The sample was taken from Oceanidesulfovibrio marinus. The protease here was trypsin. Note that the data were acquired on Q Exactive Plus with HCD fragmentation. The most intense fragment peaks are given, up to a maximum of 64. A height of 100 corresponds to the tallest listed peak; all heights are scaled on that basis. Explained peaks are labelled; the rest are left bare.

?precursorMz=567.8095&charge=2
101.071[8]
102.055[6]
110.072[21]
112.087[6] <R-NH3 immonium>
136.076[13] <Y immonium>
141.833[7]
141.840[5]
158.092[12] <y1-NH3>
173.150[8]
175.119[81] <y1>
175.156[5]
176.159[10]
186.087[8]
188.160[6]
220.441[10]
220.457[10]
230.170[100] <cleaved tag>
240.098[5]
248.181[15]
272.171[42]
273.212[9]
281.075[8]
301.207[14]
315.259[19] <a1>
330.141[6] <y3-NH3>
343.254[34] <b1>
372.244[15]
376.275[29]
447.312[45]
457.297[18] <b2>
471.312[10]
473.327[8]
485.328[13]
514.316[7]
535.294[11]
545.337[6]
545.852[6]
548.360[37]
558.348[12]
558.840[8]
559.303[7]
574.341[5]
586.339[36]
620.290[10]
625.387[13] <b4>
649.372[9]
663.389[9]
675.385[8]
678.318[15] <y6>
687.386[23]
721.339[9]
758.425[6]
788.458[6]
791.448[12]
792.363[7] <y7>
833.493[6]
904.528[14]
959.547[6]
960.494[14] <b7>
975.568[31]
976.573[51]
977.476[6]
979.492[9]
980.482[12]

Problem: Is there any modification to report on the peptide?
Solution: Yes - a TMT 6/10/11-plex tag on the N-terminus.

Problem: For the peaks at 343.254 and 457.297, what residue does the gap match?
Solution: Observed difference: 114.043. Matching residue: asparagine (N). Residue mass: 114.043.

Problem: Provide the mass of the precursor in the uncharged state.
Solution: It is 1133.604 Da, since (m/z − 1.00728) × 2 gives that value.

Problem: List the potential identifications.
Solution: [TMT6plex]-LNPAYGDR (0.95)
Probably co-isolated: [TMT6plex]-ALASADK[TMT6plex], 2+, precursor 567.35. Ions: 376.275 y1, 485.328 b3, 649.372 y4, 758.425 b6, 833.493 y6